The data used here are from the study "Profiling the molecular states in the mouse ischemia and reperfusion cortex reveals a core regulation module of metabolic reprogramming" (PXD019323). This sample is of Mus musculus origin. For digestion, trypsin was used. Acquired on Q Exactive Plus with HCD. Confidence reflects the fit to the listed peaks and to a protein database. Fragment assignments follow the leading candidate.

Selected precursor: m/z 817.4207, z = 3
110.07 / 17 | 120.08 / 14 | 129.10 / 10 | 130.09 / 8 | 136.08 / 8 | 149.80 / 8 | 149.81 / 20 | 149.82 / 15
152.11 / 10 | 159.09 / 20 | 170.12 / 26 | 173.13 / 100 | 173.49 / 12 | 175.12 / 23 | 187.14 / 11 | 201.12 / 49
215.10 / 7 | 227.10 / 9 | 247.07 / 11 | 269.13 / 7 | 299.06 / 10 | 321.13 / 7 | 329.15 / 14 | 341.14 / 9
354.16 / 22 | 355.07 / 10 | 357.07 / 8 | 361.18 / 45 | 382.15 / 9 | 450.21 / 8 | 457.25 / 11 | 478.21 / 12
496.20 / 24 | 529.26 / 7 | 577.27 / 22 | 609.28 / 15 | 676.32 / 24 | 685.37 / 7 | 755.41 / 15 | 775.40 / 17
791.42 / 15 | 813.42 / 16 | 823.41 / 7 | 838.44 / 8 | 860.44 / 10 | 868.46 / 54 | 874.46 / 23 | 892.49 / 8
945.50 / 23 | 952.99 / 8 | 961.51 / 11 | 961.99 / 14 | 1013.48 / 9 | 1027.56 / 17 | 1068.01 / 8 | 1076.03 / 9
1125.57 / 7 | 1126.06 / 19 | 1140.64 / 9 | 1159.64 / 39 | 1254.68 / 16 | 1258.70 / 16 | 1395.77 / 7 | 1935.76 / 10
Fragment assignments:
  175.12 y1+
  361.18 y3+
  577.27 y5+
  676.32 y6+
  775.40 y7+
  874.46 y8+
  945.50 y9+
  1159.64 y10+
  1258.70 y11+
  1395.77 y12+
  755.41 y13++
  868.46 y15++
  961.51 y16++
  1076.03 y18++
  1125.57 y19++
  201.12 b2+
  529.26 b5+
  952.99 y16-NH3++
  173.13 a2+
  215.10 int VD
  227.10 int PE
  329.15 int VDN
  341.14 int PEN
  478.21 int PENH
  110.07 imm H
  159.09 imm W
Top hit: SIVDNWPENHVK[+86.0368]AVVVTDGER (90%)
Precursor mass error: +6.7 ppm; Backbone bonds with an ion: 15 of 20; Taxon: Mus musculus; Neutral mass: 2449.240 Da; Order not shown by the fragments: S1-I2, D4-N5, P7-E8, T17-D18, G19-E20